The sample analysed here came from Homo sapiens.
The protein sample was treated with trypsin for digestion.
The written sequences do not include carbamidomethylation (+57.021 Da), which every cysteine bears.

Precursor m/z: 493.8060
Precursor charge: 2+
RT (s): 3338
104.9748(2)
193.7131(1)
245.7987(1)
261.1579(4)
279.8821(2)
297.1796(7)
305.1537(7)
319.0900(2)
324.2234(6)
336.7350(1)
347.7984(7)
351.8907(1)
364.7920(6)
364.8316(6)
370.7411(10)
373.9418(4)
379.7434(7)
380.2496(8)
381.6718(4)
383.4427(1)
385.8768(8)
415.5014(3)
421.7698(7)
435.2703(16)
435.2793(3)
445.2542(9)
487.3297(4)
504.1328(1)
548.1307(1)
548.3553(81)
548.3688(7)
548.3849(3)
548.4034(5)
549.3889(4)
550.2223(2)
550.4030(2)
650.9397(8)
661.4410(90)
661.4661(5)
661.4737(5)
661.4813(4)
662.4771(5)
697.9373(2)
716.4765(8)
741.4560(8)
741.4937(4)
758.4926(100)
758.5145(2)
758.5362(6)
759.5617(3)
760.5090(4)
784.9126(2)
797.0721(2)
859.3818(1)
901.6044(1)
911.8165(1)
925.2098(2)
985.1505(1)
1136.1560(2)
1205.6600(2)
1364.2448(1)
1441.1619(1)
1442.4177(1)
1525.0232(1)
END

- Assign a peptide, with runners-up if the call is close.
  DLPLLLFR
ID confidence: firm, 99%

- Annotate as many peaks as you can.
  int(LF) 261.16; y6++ 379.74; y3 435.27; int(LLLF) 487.33; y4 548.36; y5 661.44; y6-NH3 741.46; y6 758.49

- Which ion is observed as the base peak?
  At m/z 758.4926 the ion is y6, which denotes the last 6 residues (PLLLFR), charge 1+.

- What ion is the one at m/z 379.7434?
  Ion y6++ is the peak at m/z 379.7434: the last 6 residues (PLLLFR), charge 2+.

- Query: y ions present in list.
  y3, y4, y5 and y6.